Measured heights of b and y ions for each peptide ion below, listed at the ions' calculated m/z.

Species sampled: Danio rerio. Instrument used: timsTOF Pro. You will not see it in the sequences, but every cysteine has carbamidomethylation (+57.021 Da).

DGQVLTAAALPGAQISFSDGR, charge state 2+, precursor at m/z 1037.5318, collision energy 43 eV
(400.183 32.2%) = b(4)+;
(434.199 85.7%) = y(4)+;
(513.267 66.1%) = b(5)+;
(581.268 39.3%) = y(5)+;
(614.314 44.7%) = b(6)+;
(668.300 48.2%) = y(6)+;
(685.352 35.7%) = b(7)+;
(756.389 37.5%) = b(8)+;
(827.426 60.7%) = b(9)+;
(940.510 69.6%) = b(10)+;
(1037.501 32.2%) = y(10)+;
(1037.563 64.3%) = b(11)+;
(1134.554 100.0%) = y(11)+;
(1389.712 16.1%) = y(14)+

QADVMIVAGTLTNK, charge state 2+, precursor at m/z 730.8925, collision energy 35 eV
(200.103 56.2%) = b(2)+;
(315.130 100.0%) = b(3)+;
(362.203 33.7%) = y(3)+;
(414.198 14.6%) = b(4)+;
(475.287 57.3%) = y(4)+;
(545.239 27.0%) = b(5)+;
(576.335 11.2%) = y(5)+;
(633.357 65.2%) = y(6)+;
(658.323 25.9%) = b(6)+;
(704.394 55.1%) = y(7)+;
(757.391 29.2%) = b(7)+;
(803.462 51.7%) = y(8)+;
(916.546 59.6%) = y(9)+;
(1047.587 24.7%) = y(10)+;
(1146.655 27.0%) = y(11)+;
(1261.682 27.0%) = y(12)+

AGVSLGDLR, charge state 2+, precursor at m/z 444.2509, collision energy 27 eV
(228.134 13.0%) = b(3)+;
(288.203 66.7%) = y(2)+;
(315.166 8.4%) = b(4)+;
(403.230 13.6%) = y(3)+;
(460.251 100.0%) = y(4)+;
(573.336 45.7%) = y(5)+;
(600.299 3.2%) = b(7)+;
(660.367 26.3%) = y(6)+;
(759.436 11.3%) = y(7)+;
(816.457 7.2%) = y(8)+

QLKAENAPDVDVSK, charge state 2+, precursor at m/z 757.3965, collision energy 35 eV
(234.145 35.7%) = y(2)+;
(242.150 11.2%) = b(2)+;
(333.213 51.0%) = y(3)+;
(370.245 25.5%) = b(3)+;
(441.282 50.0%) = b(4)+;
(448.240 77.5%) = y(4)+;
(547.309 49.0%) = y(5)+;
(570.325 94.9%) = b(5)+;
(662.336 49.0%) = y(6)+;
(684.367 10.2%) = b(6)+;
(755.405 33.7%) = b(7)+;
(759.388 30.6%) = y(7)+;
(830.425 21.4%) = y(8)+;
(944.468 56.1%) = y(9)+;
(967.484 38.8%) = b(9)+;
(1066.553 50.0%) = b(10)+;
(1073.511 22.4%) = y(10)+;
(1144.548 100.0%) = y(11)+;
(1272.643 11.2%) = y(12)+;
(1280.648 20.4%) = b(12)+

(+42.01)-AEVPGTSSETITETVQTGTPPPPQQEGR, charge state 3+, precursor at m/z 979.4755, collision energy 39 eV
(243.098 100.0%) = b(2)+;
(342.166 57.4%) = b(3)+;
(406.206 24.1%) = y(7)++;
(439.219 20.4%) = b(4)+;
(454.733 60.2%) = y(8)++;
(489.242 29.6%) = y(4)+;
(503.259 52.8%) = y(9)++;
(553.783 76.9%) = y(10)++;
(597.288 35.2%) = b(6)+;
(684.320 38.0%) = b(7)+;
(714.353 8.3%) = y(6)+;
(746.381 68.5%) = y(14)++;
(796.905 62.1%) = y(15)++;
(811.406 10.2%) = y(7)+;
(908.458 22.2%) = y(8)+;
(1005.511 56.5%) = y(9)+;
(1106.559 8.3%) = y(10)+;
(1221.093 29.6%) = y(23)++;
(1298.130 21.3%) = y(25)++

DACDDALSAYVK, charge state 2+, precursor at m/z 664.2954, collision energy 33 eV
(246.181 62.8%) = y(2)+;
(347.102 42.5%) = b(3)+;
(409.245 63.7%) = y(3)+;
(462.129 35.4%) = b(4)+;
(480.282 40.7%) = y(4)+;
(567.314 52.2%) = y(5)+;
(577.156 23.9%) = b(5)+;
(648.193 34.5%) = b(6)+;
(680.398 44.2%) = y(6)+;
(751.435 100.0%) = y(7)+;
(848.309 8.0%) = b(8)+;
(866.462 49.6%) = y(8)+;
(981.489 37.2%) = y(9)+;
(1141.519 22.1%) = y(10)+

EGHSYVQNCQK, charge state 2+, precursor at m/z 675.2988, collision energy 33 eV
(324.130 53.4%) = b(3)+;
(411.162 25.0%) = b(4)+;
(435.202 65.9%) = y(3)+;
(549.245 65.9%) = y(4)+;
(574.226 51.1%) = b(5)+;
(673.294 23.9%) = b(6)+;
(677.304 100.0%) = y(5)+;
(776.372 78.4%) = y(6)+;
(801.353 10.2%) = b(7)+;
(915.396 22.7%) = b(8)+;
(939.435 80.7%) = y(7)+;
(1026.467 58.0%) = y(8)+;
(1075.426 10.2%) = b(9)+;
(1203.485 15.9%) = b(10)+